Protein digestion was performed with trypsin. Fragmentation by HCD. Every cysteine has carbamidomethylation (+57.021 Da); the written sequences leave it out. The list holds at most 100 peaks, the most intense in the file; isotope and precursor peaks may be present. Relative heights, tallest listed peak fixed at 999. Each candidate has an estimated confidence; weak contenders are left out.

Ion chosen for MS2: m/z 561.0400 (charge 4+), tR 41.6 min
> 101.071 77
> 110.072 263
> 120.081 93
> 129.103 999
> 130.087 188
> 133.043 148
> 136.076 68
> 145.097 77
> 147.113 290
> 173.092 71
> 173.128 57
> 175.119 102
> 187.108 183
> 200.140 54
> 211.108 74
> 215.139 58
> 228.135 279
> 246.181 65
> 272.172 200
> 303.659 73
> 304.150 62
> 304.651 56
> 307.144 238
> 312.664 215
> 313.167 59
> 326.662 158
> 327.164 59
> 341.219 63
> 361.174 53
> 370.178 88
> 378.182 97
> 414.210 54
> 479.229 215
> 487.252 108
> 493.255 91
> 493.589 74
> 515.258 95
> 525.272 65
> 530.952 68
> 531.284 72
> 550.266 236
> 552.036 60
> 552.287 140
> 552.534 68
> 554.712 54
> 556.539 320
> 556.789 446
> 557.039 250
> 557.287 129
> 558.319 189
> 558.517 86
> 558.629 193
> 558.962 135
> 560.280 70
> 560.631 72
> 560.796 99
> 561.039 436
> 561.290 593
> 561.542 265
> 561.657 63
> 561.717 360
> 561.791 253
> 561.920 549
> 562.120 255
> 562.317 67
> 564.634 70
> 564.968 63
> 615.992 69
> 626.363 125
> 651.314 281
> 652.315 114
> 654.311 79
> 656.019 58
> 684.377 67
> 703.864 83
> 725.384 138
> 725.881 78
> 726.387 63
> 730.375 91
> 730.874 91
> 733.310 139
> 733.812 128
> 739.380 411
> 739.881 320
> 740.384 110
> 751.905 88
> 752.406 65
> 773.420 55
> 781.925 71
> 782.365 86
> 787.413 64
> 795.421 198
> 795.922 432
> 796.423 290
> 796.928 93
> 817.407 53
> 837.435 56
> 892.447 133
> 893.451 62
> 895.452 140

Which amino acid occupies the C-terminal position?
Lysine, K.

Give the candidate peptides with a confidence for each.
- QRETHSVDRLPSALTATACK | 0.99

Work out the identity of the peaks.
a1 = 101.071, immonium H = 110.072, y1-H2O = 129.103, y1-NH3 = 130.087, immonium C(cam) = 133.043, internal-TA-CO = 145.097, y1 = 147.113, internal-TA = 173.092, internal-SV = 187.108, internal-LT = 215.139, y2 = 307.144, b5++ = 326.662, b5++ iso1 = 327.164, b6-H2O++ = 361.174, b6++ = 370.178, y3 = 378.182, b3 = 414.210, y4 = 479.229, b13+++ = 493.255, b13+++ iso1 = 493.589, b4 = 515.258, b14+++ = 530.952, b14+++ iso1 = 531.284, y5 = 550.266, precursor-H2O++++ = 556.539, precursor-NH3++++ = 556.789, precursor-NH3++++ iso1 = 557.039, precursor-NH3++++ iso2 = 557.287, precursor++++ = 561.039, precursor++++ iso1 = 561.290, precursor++++ iso2 = 561.542, precursor++++ iso3 = 561.791, b15+++ = 564.634, b15+++ iso1 = 564.968, y6 = 651.314, y6 iso1 = 652.315, b12++ = 703.864, b13-H2O++ = 730.375, b13-H2O++ iso1 = 730.874, b13++ = 739.380, b13++ iso1 = 739.881, b13++ iso2 = 740.384, y14++ = 751.905, y14++ iso1 = 752.406, b14-NH3++ = 787.413, y15++ = 795.421, b14++ = 795.922, b14++ iso1 = 796.423, b14++ iso2 = 796.928, b15-H2O++ = 837.435

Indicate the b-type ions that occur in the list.
b3, b4, b5, b6, b12, b13, b14 and b15.

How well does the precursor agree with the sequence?
The expected m/z is 561.0406, making the error -1.0 ppm.

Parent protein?
La-related protein 4B (LARP4B, Q92615), residues 615 to 634.